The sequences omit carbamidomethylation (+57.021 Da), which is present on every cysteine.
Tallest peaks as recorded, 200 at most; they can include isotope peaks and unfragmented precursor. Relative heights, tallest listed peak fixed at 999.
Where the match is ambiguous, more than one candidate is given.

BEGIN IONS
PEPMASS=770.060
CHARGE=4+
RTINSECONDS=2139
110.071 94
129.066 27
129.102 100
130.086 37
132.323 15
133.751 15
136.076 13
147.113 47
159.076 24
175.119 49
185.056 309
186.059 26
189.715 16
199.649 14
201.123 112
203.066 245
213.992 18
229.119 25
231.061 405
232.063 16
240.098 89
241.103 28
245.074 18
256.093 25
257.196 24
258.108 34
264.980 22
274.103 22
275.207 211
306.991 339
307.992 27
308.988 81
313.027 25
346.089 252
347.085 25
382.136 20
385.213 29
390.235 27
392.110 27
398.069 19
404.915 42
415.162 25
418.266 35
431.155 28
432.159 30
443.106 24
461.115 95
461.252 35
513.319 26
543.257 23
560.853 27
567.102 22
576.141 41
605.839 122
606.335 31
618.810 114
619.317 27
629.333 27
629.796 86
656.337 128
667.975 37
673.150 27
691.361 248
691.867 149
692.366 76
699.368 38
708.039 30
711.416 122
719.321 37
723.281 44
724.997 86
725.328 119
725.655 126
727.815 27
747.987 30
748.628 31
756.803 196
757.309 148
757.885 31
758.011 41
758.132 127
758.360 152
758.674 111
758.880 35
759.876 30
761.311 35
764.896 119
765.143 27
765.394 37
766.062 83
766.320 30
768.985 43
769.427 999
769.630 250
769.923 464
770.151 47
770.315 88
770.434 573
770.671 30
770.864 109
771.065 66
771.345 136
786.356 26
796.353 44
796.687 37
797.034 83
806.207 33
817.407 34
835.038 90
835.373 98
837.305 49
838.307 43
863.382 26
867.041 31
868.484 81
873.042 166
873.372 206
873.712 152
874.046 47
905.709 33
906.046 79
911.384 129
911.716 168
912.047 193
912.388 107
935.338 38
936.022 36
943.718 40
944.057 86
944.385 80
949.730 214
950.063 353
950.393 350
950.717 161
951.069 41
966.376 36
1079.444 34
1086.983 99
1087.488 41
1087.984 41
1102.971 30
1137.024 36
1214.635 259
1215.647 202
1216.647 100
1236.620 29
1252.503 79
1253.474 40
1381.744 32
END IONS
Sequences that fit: {"DDDDDDDVGDHDDDHPGMEVVLHEDKK": 0.99}
Modifications: none
Chemical formula: C123H181N35O56S
Theoretical neutral mass: 3076.2112 Da
From protein: 116 kDa U5 small nuclear ribonucleoprotein component (EFTUD2, Q15029)
Location: 38-64
Residues the ladder does not order: G9-D13, D14-H15, P16-V20, H23-E24
Peak assignments: y(1) +K 147.113; y(2) +K 275.207; y(3) +D 390.235; y(5) +HE 656.337; y(6)++ +L 385.213; y(7) +V 868.484; y(12)++ 691.361; y(14)++ +DH 817.407; y(19)++ 1086.983; y(19)+++ 724.997; y(20)+++ +V 758.011; y(21)+++ +D 796.353; y(23)+++ +DD 873.042; y(24)+++ +D 911.384; y(25)+++ +D 949.730; b(2) +DD 231.061; b(3) +D 346.089; b(4) +D 461.115; b(5) +D 576.141; b(7) +DD 806.207; y(1)-H2O 129.102; y(1)-NH3 130.086; y(2)-H2O 257.196; b(4)-H2O 443.106; b(6)-H2O 673.150; a(2) 203.066; int. HED 382.136; int. PGME 415.162; imm. H 110.071; b(2) isotope 232.063; y(12)++ isotope 691.867; y(12)++ 2nd isotope 692.366; y(19)+++ isotope 725.328; y(19)+++ 2nd isotope 725.655; y(21)+++ isotope 796.687; y(23)+++ isotope 873.372; y(23)+++ 2nd isotope 873.712; y(23)+++ 3rd isotope 874.046; y(24)+++ isotope 911.716; y(24)+++ 2nd isotope 912.047; y(24)+++ 3rd isotope 912.388; y(25)+++ isotope 950.063; y(25)+++ 2nd isotope 950.393; y(19)++ isotope 1087.488; y(19)++ 2nd isotope 1087.984

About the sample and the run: Taxon: Homo sapiens. Spectra were acquired by HCD fragmentation.